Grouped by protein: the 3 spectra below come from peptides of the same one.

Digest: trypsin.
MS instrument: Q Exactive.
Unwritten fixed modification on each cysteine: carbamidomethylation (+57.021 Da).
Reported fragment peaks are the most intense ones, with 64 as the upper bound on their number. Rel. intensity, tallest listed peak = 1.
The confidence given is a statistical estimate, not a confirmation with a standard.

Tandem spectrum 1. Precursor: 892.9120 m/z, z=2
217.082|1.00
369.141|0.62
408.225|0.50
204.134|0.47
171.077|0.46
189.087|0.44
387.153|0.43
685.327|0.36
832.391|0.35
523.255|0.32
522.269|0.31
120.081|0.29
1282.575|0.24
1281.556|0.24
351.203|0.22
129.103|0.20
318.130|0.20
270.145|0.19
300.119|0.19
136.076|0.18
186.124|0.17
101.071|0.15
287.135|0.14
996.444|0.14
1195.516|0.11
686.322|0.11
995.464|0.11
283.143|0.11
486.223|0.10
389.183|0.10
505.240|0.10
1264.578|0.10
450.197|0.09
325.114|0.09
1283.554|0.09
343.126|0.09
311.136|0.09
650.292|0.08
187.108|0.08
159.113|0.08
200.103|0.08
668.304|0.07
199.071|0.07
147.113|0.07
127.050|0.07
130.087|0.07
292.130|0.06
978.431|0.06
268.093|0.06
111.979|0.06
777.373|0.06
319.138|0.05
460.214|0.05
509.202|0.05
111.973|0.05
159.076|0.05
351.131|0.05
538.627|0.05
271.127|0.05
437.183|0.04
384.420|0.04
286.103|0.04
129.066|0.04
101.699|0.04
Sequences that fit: {"TDTSVSAQYFYNGFGK": "99%"}
Fragment matches: 101.071 Imm-Q | 120.081 Imm-F | 129.103 y1-H2O+ | 130.087 y1-NH3+ | 136.076 Imm-Y | 147.113 y1+ | 159.076 SA internal | 186.124 y2-H2O+ | 187.108 y2-NH3+ | 189.087 a2+ | 199.071 b2-H2O+ | 200.103 AQ internal | 204.134 y2+ | 217.082 b2+ | 287.135 SAQ internal | 292.130 QY internal | 300.119 b3-H2O+ | 318.130 b3+ | 319.138 NGF internal | 351.203 y3+ | 387.153 b4-H2O+ | 408.225 y4+ | 450.197 SAQY internal | 486.223 b5-H2O+ | 505.240 y5-NH3+ | 522.269 y5+ | 668.304 y6-NH3+ | 685.327 y6+ | 978.431 y8-NH3+ | 995.464 y8+

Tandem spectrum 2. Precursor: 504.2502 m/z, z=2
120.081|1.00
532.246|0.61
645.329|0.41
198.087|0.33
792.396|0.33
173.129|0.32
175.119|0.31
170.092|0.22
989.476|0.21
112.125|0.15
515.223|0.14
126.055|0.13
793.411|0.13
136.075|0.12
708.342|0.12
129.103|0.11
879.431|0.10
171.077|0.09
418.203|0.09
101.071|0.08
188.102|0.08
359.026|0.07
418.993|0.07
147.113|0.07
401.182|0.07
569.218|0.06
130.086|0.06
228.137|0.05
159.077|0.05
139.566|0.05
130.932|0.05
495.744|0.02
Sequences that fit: {"QSFLNNER": "99%"}
Fragment matches: 101.071 a1+ | 120.081 Imm-F | 175.119 y1+ | 188.102 a2+ | 198.087 b2-H2O+ | 401.182 y3-NH3+ | 418.203 y3+ | 515.223 y4-NH3+ | 532.246 y4+ | 645.329 y5+ | 792.396 y6+ | 879.431 y7+

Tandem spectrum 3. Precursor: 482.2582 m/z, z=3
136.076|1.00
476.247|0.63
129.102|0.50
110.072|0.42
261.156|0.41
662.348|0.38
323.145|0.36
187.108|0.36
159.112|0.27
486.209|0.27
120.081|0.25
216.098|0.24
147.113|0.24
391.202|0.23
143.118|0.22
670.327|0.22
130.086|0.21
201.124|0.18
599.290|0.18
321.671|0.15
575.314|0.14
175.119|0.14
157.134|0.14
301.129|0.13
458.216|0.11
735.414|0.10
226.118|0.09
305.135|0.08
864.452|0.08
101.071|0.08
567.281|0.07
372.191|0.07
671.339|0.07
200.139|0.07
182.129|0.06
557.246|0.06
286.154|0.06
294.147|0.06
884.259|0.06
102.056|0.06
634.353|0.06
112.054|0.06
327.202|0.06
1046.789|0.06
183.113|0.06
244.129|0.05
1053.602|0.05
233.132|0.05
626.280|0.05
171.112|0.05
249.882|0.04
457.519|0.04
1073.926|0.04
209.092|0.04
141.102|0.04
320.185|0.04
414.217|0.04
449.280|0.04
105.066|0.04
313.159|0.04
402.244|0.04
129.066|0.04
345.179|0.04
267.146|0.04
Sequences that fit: {"GQHYIALSVSQNK": "99%"}
Fragment matches: 101.071 Imm-Q | 110.072 Imm-H | 129.102 y1-H2O+ | 130.086 y1-NH3+ | 136.076 Imm-Y | 147.113 y1+ | 159.112 SV-CO internal | 183.113 LS-H2O internal | 187.108 SV internal | 201.124 LS internal | 216.098 SQ internal | 244.129 y2-NH3+ | 261.156 y2+ | 301.129 HY internal | 305.135 b3-H2O+ | 323.145 b3+ | 372.191 y3-NH3+ | 414.217 HYI internal | 458.216 a4+ | 476.247 y4+ | 486.209 b4+ | 575.314 y5+ | 599.290 b5+ | 662.348 y6+ | 670.327 b6+

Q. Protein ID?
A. Uncharacterized protein (TPE_1910, S6A8T4, Treponema pedis).

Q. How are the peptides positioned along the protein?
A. QSFLNNER (99-106), TDTSVSAQYFYNGFGK (339-354), GQHYIALSVSQNK (368-380).

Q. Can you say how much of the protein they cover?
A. Coverage = 37/450 residues = 8%.